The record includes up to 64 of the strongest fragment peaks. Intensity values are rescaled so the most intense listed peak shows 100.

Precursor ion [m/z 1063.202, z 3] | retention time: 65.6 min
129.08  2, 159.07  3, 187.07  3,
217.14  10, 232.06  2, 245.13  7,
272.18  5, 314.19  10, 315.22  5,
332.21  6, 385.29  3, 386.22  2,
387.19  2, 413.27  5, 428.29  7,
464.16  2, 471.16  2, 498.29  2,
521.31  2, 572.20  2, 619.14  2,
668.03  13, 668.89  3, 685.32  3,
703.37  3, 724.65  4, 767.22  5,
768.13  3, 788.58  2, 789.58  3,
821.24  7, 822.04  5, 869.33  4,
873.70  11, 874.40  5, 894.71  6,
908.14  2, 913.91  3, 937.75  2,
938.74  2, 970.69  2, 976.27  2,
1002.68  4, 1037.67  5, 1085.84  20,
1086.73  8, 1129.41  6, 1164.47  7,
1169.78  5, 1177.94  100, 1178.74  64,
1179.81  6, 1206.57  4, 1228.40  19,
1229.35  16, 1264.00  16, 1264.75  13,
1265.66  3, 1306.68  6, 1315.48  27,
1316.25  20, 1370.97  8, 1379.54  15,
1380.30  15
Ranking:
- MLSVQCATPSPPTSPASPTPPVNPLSSDRPR 99%
Molecular formula: C136H223N39O45S2
Intensity explained: 47%
Observed mass: 3186.584 Da
Residues whose order the peaks leave open: M1-L2, P9-S10, P11-S14, P15-T19, P20-V22, N23-D28, R29-R31
Fragment assignments: 428.29 y3+ +RPR | 521.31 y9++ | 668.03 y12++ +PPV | 894.71 y17++ | 1085.84 y21++ | 1177.94 y23++ +PS | 1228.40 y24++ +T | 1264.00 y25++ +A | 1315.48 y26++ +C | 1379.54 y27++ +Q | 245.13 b2+ +ML | 332.21 b3+ +S | 314.19 b3-H2O+ | 413.27 b4-H2O+ | 217.14 a2+

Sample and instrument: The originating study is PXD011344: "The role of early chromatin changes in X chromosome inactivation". The sample under study is from Mus musculus. The study examines the order of chromatin and transcription changes during X chromosome loss of activity, induced by doxycycline-driven Xist expression in female mouse embryonic stem cells. To find HDAC3 interaction partners, anti-FLAG immunoprecipitations from endogenously 3xFLAG-tagged HDAC3 cells were compared with untagged parental cells by label-free mass spectrometry, in five replicates each. Recorded for this sample: strain: TX1072 female embryonic stem cell line or derived clone; material: embryonic stem cell nuclear extract; extract: anti-FLAG immunoprecipitation, on-bead digest. Enzymatic digestion was performed using trypsin. Acquired on Orbitrap Fusion with HCD. Fragments were measured at unit resolution, so match them within 0.5 m/z.